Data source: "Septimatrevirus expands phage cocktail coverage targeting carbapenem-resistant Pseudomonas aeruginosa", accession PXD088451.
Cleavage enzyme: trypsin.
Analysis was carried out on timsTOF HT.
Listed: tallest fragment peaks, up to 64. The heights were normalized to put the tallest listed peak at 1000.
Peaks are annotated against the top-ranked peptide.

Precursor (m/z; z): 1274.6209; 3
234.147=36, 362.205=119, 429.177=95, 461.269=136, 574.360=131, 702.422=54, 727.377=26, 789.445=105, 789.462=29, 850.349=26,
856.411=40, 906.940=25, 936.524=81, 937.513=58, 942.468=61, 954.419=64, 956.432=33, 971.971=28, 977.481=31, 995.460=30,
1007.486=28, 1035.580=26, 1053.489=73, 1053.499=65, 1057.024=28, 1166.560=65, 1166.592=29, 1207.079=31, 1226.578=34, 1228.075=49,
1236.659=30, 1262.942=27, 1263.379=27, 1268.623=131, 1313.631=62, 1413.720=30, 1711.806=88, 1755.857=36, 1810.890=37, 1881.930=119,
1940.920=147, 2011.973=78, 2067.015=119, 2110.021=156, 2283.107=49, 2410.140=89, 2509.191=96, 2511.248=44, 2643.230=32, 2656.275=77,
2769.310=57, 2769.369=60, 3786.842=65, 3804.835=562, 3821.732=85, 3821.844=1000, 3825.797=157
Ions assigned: 234.15 y2 | 362.21 y3 | 461.27 y4 | 574.36 y5 | 702.42 y6 | 789.45 y7 | 936.52 y8 | 1035.58 y9 | 1236.66 y12 | 1711.81 y17 | 856.41 y17^2 | 1810.89 y18 | 1881.93 y19 | 2067.02 y21 | 2410.14 y24 | 2509.19 y25 | 2656.28 y26 | 2769.37 y27 | 429.18 b3 | 954.42 b8 | 1053.49 b9 | 1166.56 b10 | 1313.63 b11 | 1755.86 b15 | 1940.92 b17 | 2011.97 b18 | 2283.11 b21 | 2643.23 b25 | 1268.62 prec-18^3 | 3821.84 prec
Top candidate: [Carbamidomethyl]-NQEPEDALVLFVEDVNAAVDGSTDGGSVFSQLVQSK
Confidence: 0.60
Other candidates: NQE[Carbamidomethyl]PEDALVLFVEDVNAAVDGSTDGGSVFSQLVQSK, 0.10; something else, 0.30
Measured neutral mass: 3820.841 Da